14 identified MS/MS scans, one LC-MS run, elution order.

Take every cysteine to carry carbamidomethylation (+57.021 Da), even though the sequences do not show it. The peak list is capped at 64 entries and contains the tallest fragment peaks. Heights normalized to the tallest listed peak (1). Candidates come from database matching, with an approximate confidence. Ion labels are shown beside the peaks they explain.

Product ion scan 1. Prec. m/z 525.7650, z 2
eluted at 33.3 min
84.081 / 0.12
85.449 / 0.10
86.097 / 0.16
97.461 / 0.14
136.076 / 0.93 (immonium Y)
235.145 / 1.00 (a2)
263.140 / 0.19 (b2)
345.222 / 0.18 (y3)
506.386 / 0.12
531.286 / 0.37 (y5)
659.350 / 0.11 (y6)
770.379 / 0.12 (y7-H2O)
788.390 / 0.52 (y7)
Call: YVEQADVAR
Certainty: 99%
Formula: C45H71N13O16
Bond coverage: 4 of 8

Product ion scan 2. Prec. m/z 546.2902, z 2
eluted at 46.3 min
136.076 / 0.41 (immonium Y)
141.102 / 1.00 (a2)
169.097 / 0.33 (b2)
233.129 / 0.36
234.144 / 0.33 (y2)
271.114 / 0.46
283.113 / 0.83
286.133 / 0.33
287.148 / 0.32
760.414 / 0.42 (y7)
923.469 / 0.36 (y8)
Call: APYEVQAVSK
Certainty: 90%
Formula: C49H78N12O16
Bond coverage: 3 of 9

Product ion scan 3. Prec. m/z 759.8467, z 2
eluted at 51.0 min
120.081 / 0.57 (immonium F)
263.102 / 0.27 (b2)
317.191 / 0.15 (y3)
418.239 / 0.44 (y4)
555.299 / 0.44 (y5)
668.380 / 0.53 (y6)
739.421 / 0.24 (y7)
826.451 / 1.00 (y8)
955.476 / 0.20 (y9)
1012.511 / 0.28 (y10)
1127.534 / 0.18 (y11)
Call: FDEDGESALHTAAR
Certainty: 99%
Formula: C63H95N19O25
Bond coverage: 10 of 13

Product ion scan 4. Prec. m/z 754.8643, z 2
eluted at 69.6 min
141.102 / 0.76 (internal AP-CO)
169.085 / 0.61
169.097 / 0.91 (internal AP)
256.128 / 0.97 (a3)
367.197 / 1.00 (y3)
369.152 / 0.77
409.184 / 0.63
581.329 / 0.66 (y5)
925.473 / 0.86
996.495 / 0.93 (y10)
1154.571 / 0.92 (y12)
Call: DAPASAASDAATLYGK
Certainty: 90%
Formula: C64H101N17O25
Bond coverage: 4 of 15

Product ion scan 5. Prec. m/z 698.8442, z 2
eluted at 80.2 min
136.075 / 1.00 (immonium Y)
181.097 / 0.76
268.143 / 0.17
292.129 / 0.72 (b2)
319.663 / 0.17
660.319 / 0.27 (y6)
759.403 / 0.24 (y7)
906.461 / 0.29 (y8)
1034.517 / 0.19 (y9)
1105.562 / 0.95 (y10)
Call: YQAQFVALDADR
Certainty: 90%
Formula: C62H93N17O20
Bond coverage: 5 of 11

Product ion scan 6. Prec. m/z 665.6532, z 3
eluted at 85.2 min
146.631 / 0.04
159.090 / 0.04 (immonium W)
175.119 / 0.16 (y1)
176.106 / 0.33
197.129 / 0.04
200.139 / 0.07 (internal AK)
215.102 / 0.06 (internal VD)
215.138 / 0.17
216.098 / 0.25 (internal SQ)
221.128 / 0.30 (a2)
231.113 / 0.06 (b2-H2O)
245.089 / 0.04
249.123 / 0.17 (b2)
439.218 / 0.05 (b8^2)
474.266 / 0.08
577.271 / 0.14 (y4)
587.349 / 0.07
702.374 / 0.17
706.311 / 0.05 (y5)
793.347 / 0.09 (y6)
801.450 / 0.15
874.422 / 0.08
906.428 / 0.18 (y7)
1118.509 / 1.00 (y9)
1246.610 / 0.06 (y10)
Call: FTSQVDAKPDLSEWTDR
Certainty: 99%
Formula: C87H131N23O31
Bond coverage: 8 of 16

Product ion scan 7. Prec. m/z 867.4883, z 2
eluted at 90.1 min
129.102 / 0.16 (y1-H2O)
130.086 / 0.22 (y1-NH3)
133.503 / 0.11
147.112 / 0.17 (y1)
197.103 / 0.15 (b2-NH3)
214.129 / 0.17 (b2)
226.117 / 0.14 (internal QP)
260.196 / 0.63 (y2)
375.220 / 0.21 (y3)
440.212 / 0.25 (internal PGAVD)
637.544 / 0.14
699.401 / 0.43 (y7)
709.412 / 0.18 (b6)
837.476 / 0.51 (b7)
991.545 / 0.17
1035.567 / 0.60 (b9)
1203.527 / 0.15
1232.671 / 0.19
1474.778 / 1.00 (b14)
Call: GRPLVWQPTPGAVDLK
Certainty: 90%
Formula: C80H128N22O21
Bond coverage: 7 of 15

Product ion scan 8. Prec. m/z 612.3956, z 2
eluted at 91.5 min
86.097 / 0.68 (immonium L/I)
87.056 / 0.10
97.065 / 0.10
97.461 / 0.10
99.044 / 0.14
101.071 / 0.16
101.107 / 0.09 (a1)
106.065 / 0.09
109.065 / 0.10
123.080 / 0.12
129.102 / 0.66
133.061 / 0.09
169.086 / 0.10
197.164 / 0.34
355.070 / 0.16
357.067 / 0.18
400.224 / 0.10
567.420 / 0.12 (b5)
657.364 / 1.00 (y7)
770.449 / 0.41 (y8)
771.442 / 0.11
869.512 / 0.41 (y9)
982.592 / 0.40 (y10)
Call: KLLVLPALGSGR
Certainty: 90%
Formula: C56H102N16O14
Bond coverage: 4 of 11

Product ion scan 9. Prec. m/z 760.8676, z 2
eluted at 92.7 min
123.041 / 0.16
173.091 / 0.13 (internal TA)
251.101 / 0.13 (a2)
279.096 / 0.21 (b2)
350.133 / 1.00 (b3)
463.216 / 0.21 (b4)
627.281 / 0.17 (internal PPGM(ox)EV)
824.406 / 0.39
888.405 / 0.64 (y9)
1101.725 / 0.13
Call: DYALVAPPGM(ox)EVTAA
Certainty: 90%
Formula: C67H105N15O23S
Bond coverage: 4 of 14

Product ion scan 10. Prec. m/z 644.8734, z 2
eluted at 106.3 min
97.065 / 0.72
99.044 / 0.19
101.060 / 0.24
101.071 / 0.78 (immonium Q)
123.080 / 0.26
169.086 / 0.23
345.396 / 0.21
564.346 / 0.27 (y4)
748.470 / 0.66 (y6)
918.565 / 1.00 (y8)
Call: GGQQGLALYLIR
Certainty: 90%
Formula: C58H97N17O16
Bond coverage: 3 of 11

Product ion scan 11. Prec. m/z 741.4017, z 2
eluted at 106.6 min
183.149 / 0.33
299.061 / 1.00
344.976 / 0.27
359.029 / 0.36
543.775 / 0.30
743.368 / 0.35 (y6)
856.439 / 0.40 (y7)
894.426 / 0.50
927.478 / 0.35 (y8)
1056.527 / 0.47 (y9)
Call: QALLEALVQEPDR
Certainty: 90%
Formula: C64H108N18O22
Bond coverage: 4 of 12

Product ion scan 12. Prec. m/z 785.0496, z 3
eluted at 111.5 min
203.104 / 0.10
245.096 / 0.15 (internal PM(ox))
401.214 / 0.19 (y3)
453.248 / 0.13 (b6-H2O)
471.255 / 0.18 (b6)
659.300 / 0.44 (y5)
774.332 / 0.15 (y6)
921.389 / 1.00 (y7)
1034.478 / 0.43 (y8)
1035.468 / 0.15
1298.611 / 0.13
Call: LGGSGVLVQPM(ox)TYIFDEEPER
Certainty: 90%
Formula: C104H161N25O35S
Bond coverage: 6 of 20

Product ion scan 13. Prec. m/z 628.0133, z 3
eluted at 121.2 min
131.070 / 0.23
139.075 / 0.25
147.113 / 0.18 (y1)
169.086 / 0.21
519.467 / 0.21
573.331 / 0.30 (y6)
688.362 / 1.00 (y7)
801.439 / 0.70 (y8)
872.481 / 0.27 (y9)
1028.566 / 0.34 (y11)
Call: VDGIGLEAVGVALDGQGAIK
Certainty: 90%
Formula: C82H140N22O28
Bond coverage: 6 of 19

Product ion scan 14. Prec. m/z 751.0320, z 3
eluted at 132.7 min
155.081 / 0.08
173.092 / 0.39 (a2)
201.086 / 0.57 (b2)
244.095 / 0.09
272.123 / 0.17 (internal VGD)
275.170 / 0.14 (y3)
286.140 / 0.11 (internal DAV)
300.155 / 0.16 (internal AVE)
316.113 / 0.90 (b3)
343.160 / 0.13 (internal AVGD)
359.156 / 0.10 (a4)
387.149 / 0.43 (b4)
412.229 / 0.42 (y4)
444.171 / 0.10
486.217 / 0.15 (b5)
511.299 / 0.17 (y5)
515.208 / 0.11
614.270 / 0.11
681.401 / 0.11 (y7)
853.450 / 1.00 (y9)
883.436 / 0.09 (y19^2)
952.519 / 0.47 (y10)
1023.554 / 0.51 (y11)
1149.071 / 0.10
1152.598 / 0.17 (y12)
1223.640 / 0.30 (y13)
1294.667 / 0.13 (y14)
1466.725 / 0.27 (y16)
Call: AEDAVEAVGDAAEAVGDAVVHGAK
Certainty: 99%
Formula: C94H151N27O37
Bond coverage: 15 of 23

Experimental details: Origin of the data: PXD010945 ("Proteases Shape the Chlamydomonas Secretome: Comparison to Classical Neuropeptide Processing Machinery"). Source species: Chlamydomonas reinhardtii. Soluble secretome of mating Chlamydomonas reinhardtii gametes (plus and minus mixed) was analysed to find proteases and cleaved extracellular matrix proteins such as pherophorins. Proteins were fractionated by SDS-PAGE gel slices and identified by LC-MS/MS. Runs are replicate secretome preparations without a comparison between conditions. Recorded for this sample: material: soluble secretome of mating gametes; extract: SDS-PAGE gel slice, tryptic digest. Digestion protease: trypsin. Spectrometer: Orbitrap Fusion.